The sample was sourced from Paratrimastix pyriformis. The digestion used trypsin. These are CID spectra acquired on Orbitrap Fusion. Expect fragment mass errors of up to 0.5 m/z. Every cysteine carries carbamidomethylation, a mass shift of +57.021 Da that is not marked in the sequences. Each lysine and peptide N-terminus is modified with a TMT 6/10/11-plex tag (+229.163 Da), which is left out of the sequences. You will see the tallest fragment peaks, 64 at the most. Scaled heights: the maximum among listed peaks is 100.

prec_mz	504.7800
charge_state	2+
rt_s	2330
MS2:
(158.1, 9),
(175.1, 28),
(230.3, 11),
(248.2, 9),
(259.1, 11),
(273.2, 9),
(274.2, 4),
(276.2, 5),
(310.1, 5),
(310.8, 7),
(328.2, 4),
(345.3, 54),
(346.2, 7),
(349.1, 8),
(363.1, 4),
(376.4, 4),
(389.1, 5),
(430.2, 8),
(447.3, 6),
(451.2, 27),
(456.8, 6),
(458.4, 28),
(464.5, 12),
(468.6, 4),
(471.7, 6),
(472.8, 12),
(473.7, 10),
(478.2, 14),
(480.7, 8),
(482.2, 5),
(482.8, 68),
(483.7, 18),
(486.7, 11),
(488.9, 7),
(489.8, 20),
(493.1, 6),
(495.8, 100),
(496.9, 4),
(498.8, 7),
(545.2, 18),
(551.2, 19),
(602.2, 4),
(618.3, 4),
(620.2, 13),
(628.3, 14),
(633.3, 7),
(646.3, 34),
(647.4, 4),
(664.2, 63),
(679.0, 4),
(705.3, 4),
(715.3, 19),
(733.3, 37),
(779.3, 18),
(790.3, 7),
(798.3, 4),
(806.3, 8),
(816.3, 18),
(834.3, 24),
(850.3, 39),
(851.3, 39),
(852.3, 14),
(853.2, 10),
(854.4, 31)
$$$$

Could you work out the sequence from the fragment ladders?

The neutral mass calculated from the precursor m/z 504.7800 and charge 2+ is 1007.545 Da.

Stepping through the y ions from the C-terminus, beginning from water plus a proton (19.018):
y1 175.1: +156.1 = R
y3 363.1: +188.0 = a gap (could be G + M, or S + T, in either order)
y5 551.2: +188.1 = a gap (could be G + M, or S + T, in either order)
y6 664.2: +113.0 = L/I
Final y -> MH+: 344.4 = D with the terminal +229.16

b-ion series, N-terminus onward, starting at 1.007 (a proton):
b1 345.3: +344.3 = D with the terminal +229.16
b2 458.4: +113.1 = L/I
b3 545.2: +86.8 = S
b4 646.3: +101.1 = T
b5 733.3: +87.0 = S
b6 834.3: +101.0 = T
Final b -> MH+ less water: 156.2 = R

The matched peptide reads DISTSTR and has a calculated mass of 1007.545 Da. The ladders do not distinguish L from I.

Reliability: confident
Labelled peaks:
y1-NH3 158.1
y1 175.1
y2-NH3 259.1
b1 345.3
y3 363.1
a2 430.2
b2 458.4
precursor-H2O^2+ 495.8
b3 545.2
y5 551.2
a4 618.3
b4-H2O 628.3
b4 646.3
b4 iso1 647.4
y6 664.2
a5 705.3
b5-H2O 715.3
b5 733.3
b6-H2O 816.3
b6 834.3